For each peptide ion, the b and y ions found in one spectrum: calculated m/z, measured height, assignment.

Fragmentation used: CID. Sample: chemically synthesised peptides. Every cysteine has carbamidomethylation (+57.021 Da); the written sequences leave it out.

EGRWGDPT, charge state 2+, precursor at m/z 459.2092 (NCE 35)
{187.071, 1} [b2] {217.118, 100} [y2] {332.145, 4} [y3] {343.172, 4} [b3] {351.154, 1} [b6++] {366.177, 1} [y6++]
{389.167, 1} [y4] {394.688, 1} [y7++] {399.680, 13} [b7++] {529.252, 2} [b4] {575.246, 4} [y5] {586.273, 5} [b5]
{701.300, 77} [b6] {731.347, 1} [y6] {788.369, 1} [y7] {798.353, 1} [b7]

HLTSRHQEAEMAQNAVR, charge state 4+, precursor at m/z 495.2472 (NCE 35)
{173.116, 3} [y3++] {175.119, 10} [y1] {176.603, 1} [b3++] {199.115, 3} [b5+++] {220.119, 1} [b4++] {230.137, 8} [y4++]
{251.150, 6} [b2] {274.187, 16} [y2] {287.488, 1} [b7+++] {294.167, 10} [y5++] {298.169, 2} [b5++] {329.685, 9} [y6++]
{330.502, 3} [b8+++] {345.224, 21} [y3] {352.198, 3} [b3] {354.181, 3} [b9+++] {366.699, 4} [b6++] {395.205, 10} [y7++]
{397.195, 8} [b10+++] {430.728, 8} [b7++] {439.230, 9} [b4] {440.875, 43} [b11+++] {459.267, 65} [y4] {461.886, 5} [y12+++]
{464.554, 100} [b12+++] {495.245, 1} [y9++] {495.249, 1} [b8++] {513.920, 2} [y13+++] {542.930, 3} [y14+++] {545.255, 39} [b14+++]
{559.767, 8} [y10++] {576.613, 4} [y15+++] {587.326, 32} [y5] {595.289, 43} [b10++] {595.331, 43} [b5] {614.308, 3} [y16+++]
{658.363, 10} [y6] {660.809, 65} [b11++] {692.325, 7} [y12++] {696.328, 31} [b12++] {732.390, 2} [b6] {760.357, 16} [b13++]
{770.376, 2} [y13++] {789.404, 2} [y7] {817.379, 2} [b14++] {852.897, 9} [b15++] {860.449, 3} [b7] {864.416, 1} [y15++]
{902.431, 1} [b16++] {918.446, 1} [y8]

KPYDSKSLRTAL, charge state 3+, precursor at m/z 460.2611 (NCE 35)
{132.102, 1} [y1] {195.113, 1} [b3++] {203.139, 1} [y2] {226.155, 1} [b2] {230.648, 1} [y4++] {287.190, 1} [y5++]
{296.142, 1} [b5++] {304.187, 1} [y3] {330.706, 2} [y6++] {360.190, 1} [b6++] {389.218, 1} [b3] {394.753, 2} [y7++]
{403.706, 1} [b7++] {438.269, 100} [y8++] {460.248, 1} [b8++] {460.288, 1} [y4] {495.783, 1} [y9++] {504.245, 34} [b4]
{538.298, 1} [b9++] {573.372, 5} [y5] {577.314, 3} [y10++] {588.822, 1} [b10++] {591.277, 3} [b5] {624.341, 2} [b11++]
{625.841, 58} [y11++] {660.404, 16} [y6] {719.372, 2} [b6] {788.499, 1} [y7] {806.404, 1} [b7] {875.531, 1} [y8]
{919.488, 1} [b8] {990.558, 1} [y9] {1075.589, 1} [b9] {1153.621, 1} [y10]